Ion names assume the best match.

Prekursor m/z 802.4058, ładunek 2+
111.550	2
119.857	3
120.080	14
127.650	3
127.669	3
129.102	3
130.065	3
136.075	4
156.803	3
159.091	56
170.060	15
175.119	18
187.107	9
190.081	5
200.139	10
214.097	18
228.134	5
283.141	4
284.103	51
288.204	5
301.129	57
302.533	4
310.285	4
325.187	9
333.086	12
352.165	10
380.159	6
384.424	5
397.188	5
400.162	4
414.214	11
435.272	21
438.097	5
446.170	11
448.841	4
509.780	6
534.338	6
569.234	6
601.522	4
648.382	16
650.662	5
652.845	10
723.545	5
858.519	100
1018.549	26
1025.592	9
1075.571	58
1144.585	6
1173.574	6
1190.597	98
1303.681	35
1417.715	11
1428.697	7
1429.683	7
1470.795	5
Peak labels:
* 858.519 = y7
* 1190.597 = y10
* 1075.571 = y9
* 301.129 = b2
* 159.091 = imm W
* 284.103 = b2-NH3
* 1303.681 = y11
* 1018.549 = y8
* 435.272 = y3
* 175.119 = y1
* 648.382 = y5
* 120.080 = imm F
* 333.086 = internal N(deam)GC(cam)
* 446.170 = internal LN(deam)GC(cam)
* 1417.715 = y12
* 414.214 = b3
* 200.139 = internal NL-CO
* 325.187 = internal PIN
* 1429.683 = b12
* 509.780 = y8 2+
* 534.338 = y4
* 1173.574 = y10-NH3
* 569.234 = b5-NH3
* 288.204 = y2
* 228.134 = internal NL
* 397.188 = b3-NH3
Peptide candidates: {"WNLN(deam)GC(cam)PINVFIR": "99%"}
Modifications: deamidation on N4 and carbamidomethylation on C6
Chemical formula: C73H110N20O19S
Monoisotopic mass: 1602.7977 Da
Mass error: -0.4 ppm
Share of listed intensity explained: 80%
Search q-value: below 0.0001
Protein's organism: Prevotella intermedia

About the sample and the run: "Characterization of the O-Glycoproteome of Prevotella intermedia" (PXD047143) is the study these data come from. The sample was prepared from Prevotella intermedia ATCC 25611 = DSM 20706. The peptides result from digestion with trypsin. Recorded on Orbitrap Fusion Lumos.